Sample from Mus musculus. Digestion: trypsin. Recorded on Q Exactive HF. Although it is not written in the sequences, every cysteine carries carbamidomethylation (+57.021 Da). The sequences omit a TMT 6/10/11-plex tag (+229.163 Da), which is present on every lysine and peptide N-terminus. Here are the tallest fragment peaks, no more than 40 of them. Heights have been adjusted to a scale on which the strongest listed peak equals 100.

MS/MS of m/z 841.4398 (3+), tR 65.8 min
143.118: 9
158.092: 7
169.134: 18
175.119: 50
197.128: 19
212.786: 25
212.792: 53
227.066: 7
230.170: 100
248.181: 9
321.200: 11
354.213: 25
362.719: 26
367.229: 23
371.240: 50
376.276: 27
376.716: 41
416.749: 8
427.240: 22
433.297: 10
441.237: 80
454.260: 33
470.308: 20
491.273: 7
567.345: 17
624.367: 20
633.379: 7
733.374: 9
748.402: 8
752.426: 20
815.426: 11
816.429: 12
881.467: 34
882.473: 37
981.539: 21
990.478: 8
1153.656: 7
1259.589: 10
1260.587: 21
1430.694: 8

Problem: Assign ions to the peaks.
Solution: intact tag = 230.170; b6++ = 441.237; y1 = 175.119; y3 = 371.240; b5++ = 376.716; b6 isotope = 882.473; b6 = 881.467; b2 = 454.260; y3-NH3 = 354.213; b1 = 367.229; y4 = 470.308; b5 = 752.426; b4 = 624.367; int VP = 197.128; int VP-CO = 169.134; b3 = 567.345; y7 isotope = 816.429; y7 = 815.426; y12 = 1259.589; y1-NH3 = 158.092

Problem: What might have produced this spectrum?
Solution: HSLGQEVIGIGGSQDESEVPVR
Confidence: 99%
Runners-up: n/a

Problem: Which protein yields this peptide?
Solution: 182 kDa tankyrase-1-binding protein (Tnks1bp1, P58871), residues 795 to 816.

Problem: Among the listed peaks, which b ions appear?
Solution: b1, b2, b3, b4, b5 and b6.

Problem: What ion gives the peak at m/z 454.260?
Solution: m/z 454.260: b2, the first 2 residues (HS), charge 1+.